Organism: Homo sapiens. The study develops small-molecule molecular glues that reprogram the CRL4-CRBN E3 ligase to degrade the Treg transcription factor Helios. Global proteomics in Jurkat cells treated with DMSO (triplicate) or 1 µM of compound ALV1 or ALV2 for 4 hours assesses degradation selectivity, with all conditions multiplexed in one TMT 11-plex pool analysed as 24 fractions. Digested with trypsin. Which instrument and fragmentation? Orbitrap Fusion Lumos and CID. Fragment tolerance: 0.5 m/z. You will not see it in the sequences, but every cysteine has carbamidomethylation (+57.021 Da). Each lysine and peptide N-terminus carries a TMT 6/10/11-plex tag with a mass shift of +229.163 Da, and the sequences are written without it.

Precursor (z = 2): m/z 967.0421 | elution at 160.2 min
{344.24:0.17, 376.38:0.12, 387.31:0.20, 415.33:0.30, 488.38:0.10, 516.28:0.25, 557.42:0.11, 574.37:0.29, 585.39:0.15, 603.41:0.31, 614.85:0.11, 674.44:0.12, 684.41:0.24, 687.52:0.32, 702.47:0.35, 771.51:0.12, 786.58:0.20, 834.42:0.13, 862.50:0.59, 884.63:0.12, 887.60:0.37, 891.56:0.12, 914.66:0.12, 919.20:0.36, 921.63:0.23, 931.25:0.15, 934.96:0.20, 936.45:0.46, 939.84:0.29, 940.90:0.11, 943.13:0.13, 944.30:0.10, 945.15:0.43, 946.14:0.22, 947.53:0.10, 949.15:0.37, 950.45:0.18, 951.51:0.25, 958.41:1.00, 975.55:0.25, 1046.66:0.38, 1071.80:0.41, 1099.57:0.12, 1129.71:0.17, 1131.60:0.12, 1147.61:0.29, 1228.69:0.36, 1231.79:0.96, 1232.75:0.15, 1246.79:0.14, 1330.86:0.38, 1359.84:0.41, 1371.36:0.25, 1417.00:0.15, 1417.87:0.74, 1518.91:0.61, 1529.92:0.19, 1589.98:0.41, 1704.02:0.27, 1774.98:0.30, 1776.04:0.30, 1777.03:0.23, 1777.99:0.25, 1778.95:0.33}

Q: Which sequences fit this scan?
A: NATSVCIATVIGITGAR
Confidence in the match: secure
Could also be: none in contention

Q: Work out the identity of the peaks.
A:
574.37 → y6
687.52 → y7
786.58 → y8
887.60 → y9
1071.80 → y11
1231.79 → y12
1330.86 → y13
1417.87 → y14
1518.91 → y15
1589.98 → y16
344.24 → b1
415.33 → b2
516.28 → b3
603.41 → b4
702.47 → b5
862.50 → b6
975.55 → b7
1046.66 → b8
1147.61 → b9
1246.79 → b10
1359.84 → b11
1417.00 → b12
1529.92 → b13
557.42 → y6-17
585.39 → b4-18
684.41 → b5-18
1129.71 → b9-18
1228.69 → b10-18
488.38 → a3
674.44 → a5
834.42 → a6
947.53 → a7
387.31 → a2 or y4-17
958.41 → prec-18^2
1232.75 → y12 iso1

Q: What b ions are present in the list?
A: b1, b2, b3, b4, b5, b6, b7, b8, b9, b10, b11, b12 and b13.

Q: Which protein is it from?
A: Sex comb on midleg-like protein 2 (SCML2, Q9UQR0), residues 76 to 92.

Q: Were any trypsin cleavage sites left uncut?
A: No missed cleavages.